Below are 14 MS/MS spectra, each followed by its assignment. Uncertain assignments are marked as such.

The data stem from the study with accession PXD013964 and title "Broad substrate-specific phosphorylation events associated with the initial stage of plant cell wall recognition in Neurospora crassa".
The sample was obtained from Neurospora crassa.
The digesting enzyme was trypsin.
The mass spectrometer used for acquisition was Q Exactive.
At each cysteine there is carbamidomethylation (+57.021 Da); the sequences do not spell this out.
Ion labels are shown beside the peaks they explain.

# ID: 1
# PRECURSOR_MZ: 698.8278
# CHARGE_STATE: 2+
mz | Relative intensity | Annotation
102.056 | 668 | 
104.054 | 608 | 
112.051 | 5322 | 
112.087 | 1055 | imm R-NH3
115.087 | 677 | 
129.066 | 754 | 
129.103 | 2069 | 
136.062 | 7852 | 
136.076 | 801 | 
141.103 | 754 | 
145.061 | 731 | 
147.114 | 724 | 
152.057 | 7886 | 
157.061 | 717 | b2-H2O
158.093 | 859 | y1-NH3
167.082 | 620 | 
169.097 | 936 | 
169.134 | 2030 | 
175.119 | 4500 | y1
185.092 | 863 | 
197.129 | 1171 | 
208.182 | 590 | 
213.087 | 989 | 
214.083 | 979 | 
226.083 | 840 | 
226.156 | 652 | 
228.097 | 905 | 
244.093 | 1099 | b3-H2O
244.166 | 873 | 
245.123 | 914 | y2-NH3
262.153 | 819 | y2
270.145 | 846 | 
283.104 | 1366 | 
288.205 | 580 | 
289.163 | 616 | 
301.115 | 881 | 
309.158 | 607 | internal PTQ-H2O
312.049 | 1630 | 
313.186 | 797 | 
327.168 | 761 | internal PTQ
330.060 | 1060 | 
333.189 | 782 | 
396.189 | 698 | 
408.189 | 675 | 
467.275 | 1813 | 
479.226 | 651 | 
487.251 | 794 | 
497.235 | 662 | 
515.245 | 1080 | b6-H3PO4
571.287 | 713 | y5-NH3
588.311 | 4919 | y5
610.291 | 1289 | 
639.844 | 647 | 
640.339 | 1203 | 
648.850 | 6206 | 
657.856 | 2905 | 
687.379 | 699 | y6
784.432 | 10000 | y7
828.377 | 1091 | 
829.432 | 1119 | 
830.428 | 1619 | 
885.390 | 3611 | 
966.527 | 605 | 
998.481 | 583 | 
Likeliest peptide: SSSAS[+79.9663]LPVPTQSR
Assignment confidence: 85%
Molecular formula: C54H94N17O24P
Precursor mass error: +1.1 ppm
Neutral mass: 1395.641 Da

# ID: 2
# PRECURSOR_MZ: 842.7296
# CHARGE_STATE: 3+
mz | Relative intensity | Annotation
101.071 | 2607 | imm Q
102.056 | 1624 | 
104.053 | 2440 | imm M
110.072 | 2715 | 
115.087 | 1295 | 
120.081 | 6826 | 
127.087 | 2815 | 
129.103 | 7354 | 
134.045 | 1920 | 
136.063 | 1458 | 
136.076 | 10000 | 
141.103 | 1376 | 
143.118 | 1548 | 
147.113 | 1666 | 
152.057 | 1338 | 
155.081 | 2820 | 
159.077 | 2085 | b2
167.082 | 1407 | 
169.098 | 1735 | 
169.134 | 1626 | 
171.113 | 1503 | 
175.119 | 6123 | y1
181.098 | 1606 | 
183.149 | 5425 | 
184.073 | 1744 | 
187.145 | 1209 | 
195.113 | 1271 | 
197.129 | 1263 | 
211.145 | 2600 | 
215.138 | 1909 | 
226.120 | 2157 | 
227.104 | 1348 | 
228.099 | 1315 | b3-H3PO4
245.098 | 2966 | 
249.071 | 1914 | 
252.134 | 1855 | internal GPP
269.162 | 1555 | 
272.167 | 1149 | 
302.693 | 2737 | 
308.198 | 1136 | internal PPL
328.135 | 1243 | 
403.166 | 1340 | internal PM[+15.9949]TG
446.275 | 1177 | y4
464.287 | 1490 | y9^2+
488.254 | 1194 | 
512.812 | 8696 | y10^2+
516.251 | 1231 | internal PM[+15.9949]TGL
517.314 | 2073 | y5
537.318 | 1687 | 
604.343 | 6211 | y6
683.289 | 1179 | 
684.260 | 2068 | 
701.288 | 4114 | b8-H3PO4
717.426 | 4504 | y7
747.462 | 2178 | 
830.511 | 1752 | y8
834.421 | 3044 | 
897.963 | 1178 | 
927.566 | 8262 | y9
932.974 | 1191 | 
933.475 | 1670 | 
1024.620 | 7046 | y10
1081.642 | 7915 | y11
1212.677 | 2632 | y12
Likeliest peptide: TGS[+79.9663]SSGNQPM[+15.9949]TGLMGPPLLSASALR
Assignment confidence: 40%
Runners-up: TGSSS[+79.9663]GNQPM[+15.9949]TGLMGPPLLSASALR 25%; TGSS[+79.9663]SGNQPM[+15.9949]TGLMGPPLLSASALR 20%; TGSSSGNQPM[+15.9949]T[+79.9663]GLMGPPLLSASALR 5%
Neutral mass: 2525.167 Da

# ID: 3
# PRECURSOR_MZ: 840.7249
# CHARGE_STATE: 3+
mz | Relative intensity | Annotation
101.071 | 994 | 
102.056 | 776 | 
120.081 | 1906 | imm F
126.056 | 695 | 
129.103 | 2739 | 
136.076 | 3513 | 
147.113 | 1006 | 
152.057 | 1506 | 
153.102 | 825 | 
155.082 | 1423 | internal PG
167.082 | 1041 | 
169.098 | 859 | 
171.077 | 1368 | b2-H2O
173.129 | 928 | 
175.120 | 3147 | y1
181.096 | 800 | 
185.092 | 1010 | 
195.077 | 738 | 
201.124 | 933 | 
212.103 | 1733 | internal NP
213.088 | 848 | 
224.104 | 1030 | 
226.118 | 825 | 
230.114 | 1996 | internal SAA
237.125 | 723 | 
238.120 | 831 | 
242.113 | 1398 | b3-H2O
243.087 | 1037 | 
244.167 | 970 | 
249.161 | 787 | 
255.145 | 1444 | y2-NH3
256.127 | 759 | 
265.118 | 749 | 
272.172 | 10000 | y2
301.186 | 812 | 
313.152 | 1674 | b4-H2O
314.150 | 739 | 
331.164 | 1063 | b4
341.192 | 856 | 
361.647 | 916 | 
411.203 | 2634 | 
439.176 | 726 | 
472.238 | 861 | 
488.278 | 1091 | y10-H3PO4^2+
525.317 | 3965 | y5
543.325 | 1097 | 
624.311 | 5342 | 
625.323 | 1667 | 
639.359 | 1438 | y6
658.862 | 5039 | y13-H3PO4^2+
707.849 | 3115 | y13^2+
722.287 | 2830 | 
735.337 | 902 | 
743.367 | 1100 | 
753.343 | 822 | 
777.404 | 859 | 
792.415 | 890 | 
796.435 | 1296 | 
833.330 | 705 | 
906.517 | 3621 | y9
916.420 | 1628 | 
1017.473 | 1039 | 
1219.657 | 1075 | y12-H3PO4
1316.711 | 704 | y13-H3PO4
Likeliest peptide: TSAATMSSNPGTPPFS[+79.9663]PGLNPGVPR
Assignment confidence: 90%
Molecular formula: C105H167N30O38PS
Precursor mass error: +0.5 ppm
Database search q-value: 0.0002
Neutral mass: 2519.153 Da

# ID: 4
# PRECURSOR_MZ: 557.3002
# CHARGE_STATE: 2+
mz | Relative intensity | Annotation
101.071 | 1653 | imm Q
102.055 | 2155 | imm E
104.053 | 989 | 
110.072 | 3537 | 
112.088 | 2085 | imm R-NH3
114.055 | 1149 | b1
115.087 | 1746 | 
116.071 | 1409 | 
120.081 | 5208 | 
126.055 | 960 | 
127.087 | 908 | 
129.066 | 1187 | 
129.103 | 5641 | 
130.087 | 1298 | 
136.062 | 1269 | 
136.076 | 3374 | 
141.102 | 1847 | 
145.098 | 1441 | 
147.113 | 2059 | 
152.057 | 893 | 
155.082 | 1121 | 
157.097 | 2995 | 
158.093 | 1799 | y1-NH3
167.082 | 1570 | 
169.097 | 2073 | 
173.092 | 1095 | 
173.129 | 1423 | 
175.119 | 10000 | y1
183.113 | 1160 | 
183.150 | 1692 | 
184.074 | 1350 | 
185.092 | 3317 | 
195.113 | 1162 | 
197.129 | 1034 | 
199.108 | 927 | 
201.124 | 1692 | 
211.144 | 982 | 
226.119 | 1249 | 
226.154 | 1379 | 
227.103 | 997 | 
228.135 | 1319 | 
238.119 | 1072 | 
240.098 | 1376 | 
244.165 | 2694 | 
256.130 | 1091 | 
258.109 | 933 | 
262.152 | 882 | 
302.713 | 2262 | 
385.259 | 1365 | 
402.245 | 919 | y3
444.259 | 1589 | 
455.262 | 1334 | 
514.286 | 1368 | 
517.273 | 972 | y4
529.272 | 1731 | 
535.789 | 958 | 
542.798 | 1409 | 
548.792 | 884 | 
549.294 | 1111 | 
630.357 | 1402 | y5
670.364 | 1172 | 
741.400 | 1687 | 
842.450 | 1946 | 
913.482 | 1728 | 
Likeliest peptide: [+42.0106]-AEQLLDQVR
Assignment confidence: 99%
Molecular formula: C47H80N14O17
Precursor mass error: +2.9 ppm
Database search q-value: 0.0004
Neutral mass: 1112.586 Da

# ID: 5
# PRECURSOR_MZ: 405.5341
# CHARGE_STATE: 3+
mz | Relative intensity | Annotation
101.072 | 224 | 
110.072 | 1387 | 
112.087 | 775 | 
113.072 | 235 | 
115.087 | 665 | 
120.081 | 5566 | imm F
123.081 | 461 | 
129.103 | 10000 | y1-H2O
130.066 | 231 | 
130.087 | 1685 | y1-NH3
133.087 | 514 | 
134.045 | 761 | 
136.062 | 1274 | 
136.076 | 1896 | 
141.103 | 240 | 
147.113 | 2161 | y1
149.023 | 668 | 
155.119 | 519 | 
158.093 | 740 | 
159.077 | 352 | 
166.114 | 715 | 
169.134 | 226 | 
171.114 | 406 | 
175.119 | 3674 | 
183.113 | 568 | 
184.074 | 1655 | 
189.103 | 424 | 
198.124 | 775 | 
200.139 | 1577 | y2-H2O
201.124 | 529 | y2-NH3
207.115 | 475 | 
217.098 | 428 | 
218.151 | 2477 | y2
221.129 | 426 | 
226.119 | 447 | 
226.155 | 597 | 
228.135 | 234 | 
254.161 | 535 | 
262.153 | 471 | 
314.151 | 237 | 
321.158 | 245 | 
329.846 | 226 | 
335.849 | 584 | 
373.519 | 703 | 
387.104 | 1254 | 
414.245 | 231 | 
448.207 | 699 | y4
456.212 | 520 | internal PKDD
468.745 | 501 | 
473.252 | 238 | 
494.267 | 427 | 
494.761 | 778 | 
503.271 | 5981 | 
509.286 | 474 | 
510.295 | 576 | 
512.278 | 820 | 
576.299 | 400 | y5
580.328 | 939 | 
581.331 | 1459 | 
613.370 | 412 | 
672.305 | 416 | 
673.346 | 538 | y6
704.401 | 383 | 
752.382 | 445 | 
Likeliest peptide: VKS[+79.9663]FPKDDAK
Assignment confidence: 95%
Molecular formula: C51H84N13O19P
Precursor mass error: +5.0 ppm
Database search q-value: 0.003
Neutral mass: 1213.580 Da

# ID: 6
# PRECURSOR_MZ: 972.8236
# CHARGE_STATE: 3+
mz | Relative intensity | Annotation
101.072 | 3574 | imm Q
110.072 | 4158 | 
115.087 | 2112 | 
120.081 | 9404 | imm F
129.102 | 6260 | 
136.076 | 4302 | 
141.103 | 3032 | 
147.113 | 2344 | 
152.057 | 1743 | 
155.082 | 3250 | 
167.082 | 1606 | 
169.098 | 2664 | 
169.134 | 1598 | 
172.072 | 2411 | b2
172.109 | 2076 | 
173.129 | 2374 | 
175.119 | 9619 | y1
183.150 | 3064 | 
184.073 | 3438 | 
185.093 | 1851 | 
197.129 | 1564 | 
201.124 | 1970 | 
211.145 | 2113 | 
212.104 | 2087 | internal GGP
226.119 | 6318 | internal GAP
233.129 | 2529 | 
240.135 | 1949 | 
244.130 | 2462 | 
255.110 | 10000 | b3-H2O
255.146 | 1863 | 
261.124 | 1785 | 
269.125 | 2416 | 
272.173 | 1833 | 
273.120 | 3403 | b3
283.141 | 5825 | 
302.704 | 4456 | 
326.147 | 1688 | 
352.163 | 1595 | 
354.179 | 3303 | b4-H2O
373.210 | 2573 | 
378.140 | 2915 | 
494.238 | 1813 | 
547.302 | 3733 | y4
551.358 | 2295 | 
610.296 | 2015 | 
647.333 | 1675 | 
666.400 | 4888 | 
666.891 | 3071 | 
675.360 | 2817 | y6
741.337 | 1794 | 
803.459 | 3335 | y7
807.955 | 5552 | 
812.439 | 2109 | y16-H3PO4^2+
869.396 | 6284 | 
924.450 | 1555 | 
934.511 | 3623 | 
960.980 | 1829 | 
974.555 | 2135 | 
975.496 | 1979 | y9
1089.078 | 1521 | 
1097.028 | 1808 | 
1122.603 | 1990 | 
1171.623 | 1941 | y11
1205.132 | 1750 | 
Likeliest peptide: NGTVGTLGGPLLDLGNVS[+79.9663]PVGDKGAPQFR
Assignment confidence: 90%
Molecular formula: C124H203N36O43P
Precursor mass error: -1.8 ppm
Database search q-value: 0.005
Neutral mass: 2915.449 Da

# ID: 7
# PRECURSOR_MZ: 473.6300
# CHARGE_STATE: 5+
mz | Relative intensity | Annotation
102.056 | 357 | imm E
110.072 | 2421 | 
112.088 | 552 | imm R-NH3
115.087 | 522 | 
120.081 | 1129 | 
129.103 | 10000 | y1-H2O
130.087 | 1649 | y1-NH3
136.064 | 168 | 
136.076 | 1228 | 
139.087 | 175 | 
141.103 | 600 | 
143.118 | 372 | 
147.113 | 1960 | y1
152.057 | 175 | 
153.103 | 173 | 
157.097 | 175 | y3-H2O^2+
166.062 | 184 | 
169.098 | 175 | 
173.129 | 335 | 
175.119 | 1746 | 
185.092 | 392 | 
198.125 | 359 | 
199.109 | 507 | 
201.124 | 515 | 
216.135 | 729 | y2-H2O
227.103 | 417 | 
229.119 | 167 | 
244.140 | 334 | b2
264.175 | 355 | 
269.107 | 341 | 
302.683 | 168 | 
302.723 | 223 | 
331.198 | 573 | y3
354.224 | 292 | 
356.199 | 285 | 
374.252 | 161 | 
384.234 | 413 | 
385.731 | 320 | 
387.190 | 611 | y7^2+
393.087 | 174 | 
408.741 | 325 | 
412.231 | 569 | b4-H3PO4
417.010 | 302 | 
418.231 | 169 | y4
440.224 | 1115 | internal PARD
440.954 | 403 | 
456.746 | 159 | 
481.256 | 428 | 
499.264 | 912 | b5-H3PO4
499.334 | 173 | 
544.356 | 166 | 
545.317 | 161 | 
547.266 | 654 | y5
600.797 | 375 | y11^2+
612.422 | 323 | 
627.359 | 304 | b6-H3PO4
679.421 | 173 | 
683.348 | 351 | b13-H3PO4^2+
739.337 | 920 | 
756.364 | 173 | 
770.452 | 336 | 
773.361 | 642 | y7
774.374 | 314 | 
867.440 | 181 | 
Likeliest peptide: RSS[+79.9663]VSKPARDPSDKPEESPSK
Assignment confidence: 70%
Runners-up: RSSVS[+79.9663]KPARDPSDKPEESPSK 20%; RS[+79.9663]SVSKPARDPSDKPEESPSK 10%
Neutral mass: 2363.114 Da

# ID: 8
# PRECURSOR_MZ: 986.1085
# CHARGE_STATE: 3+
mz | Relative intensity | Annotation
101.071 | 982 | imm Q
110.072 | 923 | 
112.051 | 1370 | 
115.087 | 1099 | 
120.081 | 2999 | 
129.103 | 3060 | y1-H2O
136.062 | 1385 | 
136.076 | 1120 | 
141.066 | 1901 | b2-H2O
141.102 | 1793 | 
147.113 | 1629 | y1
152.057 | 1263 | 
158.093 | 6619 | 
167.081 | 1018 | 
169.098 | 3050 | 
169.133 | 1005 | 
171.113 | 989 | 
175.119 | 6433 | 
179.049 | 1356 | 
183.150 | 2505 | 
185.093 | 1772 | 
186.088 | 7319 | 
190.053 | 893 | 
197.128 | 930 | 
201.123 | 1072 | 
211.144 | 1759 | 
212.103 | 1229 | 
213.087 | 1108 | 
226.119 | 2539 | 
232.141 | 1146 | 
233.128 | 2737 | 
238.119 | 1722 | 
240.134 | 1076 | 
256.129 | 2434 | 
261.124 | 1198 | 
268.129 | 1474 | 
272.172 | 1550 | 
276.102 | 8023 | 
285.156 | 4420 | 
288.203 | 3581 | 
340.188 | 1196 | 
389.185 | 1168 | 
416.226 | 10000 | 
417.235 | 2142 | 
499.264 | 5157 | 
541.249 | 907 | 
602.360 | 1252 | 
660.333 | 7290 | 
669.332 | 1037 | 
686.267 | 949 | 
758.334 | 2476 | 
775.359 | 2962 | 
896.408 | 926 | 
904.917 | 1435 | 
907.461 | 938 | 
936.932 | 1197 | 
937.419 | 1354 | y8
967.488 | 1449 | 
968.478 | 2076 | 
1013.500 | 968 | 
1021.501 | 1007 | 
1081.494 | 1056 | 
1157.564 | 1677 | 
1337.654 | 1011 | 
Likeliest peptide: TGGPQTTSPAAQSTASAS[+79.9663]PQIQAPS[+79.9663]PETK
Assignment confidence: 20%
Runners-up: T[+79.9663]GGPQTTSPAAQSTASASPQIQAPS[+79.9663]PETK 15%; TGGPQTTS[+79.9663]PAAQSTASASPQIQAPS[+79.9663]PETK 10%; WILY[+79.9663]QDDDPWNQTAADNAEWLRR 10%
Neutral mass: 2955.304 Da

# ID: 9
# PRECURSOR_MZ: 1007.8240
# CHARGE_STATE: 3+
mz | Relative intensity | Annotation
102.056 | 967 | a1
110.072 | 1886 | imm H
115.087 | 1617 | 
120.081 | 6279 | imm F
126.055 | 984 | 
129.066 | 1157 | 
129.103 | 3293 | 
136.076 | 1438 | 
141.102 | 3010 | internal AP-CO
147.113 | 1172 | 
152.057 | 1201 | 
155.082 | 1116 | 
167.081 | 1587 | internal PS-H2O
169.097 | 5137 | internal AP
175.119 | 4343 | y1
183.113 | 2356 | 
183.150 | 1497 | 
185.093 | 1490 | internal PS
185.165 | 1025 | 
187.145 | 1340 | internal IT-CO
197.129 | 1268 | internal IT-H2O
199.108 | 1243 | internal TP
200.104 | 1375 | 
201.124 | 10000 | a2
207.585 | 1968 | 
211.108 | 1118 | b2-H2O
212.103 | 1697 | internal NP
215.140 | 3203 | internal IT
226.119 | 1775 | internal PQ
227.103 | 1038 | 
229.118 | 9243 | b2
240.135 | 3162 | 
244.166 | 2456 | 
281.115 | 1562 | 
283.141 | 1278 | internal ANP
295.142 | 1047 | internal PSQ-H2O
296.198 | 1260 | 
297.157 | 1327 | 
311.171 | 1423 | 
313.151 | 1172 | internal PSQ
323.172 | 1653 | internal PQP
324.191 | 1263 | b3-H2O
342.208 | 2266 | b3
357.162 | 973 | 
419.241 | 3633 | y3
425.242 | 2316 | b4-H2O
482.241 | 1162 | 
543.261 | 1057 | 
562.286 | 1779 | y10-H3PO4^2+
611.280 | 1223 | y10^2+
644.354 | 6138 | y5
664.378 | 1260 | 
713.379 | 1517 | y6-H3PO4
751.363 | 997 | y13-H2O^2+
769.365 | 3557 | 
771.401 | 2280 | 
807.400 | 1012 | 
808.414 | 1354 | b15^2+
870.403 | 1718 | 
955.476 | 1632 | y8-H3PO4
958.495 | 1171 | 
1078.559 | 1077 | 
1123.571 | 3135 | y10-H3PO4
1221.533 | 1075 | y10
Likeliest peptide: EVITPSQFTHAPPPIANPANQS[+79.9663]PQPFR
Assignment confidence: 90%
Molecular formula: C133H202N37O42P
Precursor mass error: -1.5 ppm
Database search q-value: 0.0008
Neutral mass: 3020.450 Da

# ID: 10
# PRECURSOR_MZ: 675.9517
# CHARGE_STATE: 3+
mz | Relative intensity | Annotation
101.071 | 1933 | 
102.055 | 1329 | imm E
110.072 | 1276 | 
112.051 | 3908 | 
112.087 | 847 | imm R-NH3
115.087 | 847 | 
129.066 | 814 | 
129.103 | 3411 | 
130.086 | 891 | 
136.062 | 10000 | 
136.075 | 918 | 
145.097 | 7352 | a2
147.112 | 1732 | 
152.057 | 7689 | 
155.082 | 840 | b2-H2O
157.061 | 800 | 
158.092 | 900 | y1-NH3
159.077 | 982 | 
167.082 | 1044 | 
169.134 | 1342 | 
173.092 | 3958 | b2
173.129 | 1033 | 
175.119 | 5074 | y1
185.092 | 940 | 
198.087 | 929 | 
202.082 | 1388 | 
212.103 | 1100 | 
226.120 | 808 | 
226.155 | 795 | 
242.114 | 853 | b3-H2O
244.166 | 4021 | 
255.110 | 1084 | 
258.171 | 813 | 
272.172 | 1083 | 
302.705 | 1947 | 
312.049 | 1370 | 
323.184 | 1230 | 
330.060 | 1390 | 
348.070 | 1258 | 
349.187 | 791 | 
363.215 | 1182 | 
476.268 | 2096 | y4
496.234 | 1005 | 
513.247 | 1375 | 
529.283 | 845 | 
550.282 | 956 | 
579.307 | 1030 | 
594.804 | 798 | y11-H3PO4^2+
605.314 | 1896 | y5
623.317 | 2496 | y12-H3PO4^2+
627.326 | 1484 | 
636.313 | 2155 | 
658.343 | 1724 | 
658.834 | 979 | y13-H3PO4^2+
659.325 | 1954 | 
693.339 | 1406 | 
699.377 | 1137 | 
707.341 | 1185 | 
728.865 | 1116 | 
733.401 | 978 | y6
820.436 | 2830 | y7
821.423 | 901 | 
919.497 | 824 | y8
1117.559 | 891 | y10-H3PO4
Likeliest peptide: TASNAS[+79.9663]AGAES[+79.9663]VSKEGMIR
Assignment confidence: 75%
Runners-up: TAS[+79.9663]NASAGAES[+79.9663]VSKEGMIR 25%
Neutral mass: 2024.833 Da

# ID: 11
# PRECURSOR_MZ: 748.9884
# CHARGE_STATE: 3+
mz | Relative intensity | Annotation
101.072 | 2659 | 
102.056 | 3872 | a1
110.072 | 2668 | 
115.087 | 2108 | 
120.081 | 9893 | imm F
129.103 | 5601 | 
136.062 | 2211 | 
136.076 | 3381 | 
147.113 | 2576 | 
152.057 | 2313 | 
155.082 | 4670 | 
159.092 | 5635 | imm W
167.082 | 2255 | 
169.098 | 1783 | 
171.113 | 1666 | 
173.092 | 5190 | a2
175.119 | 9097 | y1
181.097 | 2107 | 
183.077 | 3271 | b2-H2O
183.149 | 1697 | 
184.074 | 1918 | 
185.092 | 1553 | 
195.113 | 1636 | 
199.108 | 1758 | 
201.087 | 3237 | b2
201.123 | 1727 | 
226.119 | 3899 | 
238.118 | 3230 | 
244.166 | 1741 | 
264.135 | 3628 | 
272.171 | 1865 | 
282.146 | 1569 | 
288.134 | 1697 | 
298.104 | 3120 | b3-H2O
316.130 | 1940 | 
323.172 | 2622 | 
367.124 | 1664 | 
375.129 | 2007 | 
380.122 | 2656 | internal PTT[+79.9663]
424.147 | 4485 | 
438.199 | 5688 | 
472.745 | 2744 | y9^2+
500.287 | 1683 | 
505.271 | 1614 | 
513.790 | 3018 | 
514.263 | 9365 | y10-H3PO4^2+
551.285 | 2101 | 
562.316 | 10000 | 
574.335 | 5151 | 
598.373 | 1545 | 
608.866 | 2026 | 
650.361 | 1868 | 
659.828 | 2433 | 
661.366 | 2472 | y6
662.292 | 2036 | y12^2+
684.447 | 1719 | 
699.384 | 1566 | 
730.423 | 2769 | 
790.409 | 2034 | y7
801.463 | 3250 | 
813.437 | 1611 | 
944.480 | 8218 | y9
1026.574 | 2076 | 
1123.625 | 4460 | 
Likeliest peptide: EADSGFWEPTT[+79.9663]PGEAEASKR
Assignment confidence: 85%
Molecular formula: C93H138N25O38P
Precursor mass error: +2.7 ppm
Neutral mass: 2243.943 Da

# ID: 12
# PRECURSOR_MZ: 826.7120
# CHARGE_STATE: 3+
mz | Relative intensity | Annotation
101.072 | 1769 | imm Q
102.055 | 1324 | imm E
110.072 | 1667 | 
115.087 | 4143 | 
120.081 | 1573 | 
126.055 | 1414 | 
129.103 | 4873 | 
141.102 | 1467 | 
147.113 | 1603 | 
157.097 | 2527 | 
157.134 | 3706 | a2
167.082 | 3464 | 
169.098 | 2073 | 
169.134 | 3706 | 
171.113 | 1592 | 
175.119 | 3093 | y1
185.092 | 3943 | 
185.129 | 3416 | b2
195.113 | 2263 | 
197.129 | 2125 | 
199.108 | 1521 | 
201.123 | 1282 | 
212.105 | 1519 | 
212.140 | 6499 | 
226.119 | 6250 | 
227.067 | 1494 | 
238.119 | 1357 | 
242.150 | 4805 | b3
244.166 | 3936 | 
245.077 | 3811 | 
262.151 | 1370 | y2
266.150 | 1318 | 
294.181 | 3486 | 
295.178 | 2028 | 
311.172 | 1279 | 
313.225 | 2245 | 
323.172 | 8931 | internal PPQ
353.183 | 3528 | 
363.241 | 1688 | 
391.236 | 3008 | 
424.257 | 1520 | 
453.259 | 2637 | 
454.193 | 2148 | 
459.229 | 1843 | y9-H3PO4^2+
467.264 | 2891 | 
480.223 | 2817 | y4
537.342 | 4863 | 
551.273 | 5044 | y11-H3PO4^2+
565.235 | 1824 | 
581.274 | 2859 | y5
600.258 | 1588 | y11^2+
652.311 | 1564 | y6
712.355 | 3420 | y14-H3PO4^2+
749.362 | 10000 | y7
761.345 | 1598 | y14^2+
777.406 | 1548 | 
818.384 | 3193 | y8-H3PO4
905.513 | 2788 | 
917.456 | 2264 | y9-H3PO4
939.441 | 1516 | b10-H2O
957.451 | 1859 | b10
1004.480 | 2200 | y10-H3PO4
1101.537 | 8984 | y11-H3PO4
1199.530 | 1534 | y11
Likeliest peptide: ALGVSLGDDEPPQPSVS[+79.9663]PATSMSR
Assignment confidence: 98%
Molecular formula: C100H165N28O41PS
Precursor mass error: -0.1 ppm
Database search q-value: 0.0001
Neutral mass: 2477.114 Da

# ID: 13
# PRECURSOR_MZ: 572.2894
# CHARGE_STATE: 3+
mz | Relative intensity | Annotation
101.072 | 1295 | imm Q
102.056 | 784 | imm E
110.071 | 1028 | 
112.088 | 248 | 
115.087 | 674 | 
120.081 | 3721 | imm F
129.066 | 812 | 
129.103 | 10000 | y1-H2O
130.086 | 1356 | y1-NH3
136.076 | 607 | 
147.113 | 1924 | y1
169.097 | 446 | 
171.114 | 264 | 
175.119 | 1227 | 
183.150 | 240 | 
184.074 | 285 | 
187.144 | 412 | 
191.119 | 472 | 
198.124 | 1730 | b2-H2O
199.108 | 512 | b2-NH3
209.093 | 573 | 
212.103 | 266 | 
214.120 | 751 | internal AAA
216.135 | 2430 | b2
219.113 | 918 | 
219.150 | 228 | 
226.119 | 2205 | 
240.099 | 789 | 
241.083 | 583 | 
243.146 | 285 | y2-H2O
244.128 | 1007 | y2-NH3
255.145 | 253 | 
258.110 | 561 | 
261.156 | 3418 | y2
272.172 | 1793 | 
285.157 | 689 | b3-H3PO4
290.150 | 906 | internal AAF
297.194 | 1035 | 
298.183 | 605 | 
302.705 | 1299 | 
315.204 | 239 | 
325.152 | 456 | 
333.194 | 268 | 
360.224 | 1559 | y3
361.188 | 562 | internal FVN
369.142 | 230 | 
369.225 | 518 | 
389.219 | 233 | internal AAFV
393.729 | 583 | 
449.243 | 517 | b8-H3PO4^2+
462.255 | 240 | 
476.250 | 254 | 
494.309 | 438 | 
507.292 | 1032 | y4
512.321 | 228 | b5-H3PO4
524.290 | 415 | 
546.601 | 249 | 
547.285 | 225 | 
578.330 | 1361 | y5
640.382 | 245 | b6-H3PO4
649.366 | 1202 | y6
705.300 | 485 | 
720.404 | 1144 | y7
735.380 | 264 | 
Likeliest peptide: SKS[+79.9663]KVQEQAAAFVNK
Assignment confidence: 50%
Runners-up: S[+79.9663]KSKVQEQAAAFVNK 45%
Neutral mass: 1713.846 Da

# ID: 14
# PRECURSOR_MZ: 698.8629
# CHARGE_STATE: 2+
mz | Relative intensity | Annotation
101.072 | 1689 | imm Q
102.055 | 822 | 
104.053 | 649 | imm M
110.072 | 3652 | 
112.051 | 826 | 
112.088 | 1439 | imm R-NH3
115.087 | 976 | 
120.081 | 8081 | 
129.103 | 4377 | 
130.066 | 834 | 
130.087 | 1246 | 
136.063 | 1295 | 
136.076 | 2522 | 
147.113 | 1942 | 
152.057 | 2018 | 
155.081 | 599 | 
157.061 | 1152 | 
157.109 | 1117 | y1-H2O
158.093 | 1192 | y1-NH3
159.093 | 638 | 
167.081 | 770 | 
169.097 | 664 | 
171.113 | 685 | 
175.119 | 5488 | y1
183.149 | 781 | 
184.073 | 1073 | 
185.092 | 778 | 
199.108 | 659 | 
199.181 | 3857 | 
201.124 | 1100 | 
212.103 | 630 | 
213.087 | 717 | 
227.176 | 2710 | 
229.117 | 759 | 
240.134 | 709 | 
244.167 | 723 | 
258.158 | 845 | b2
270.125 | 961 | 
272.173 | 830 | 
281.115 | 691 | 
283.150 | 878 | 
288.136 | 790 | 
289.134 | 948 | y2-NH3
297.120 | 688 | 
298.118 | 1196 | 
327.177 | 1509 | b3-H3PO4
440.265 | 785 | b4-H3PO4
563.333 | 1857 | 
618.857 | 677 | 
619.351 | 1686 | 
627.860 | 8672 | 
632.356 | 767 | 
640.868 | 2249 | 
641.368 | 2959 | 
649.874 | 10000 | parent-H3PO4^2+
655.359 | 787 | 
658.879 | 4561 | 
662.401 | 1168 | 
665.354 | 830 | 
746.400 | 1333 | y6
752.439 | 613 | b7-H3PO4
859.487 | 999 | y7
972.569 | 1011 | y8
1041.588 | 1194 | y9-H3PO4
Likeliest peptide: RTS[+79.9663]LIAQLQMR
Assignment confidence: 98%
Molecular formula: C55H102N19O19PS
Precursor mass error: +3.9 ppm
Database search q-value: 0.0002
Neutral mass: 1395.711 Da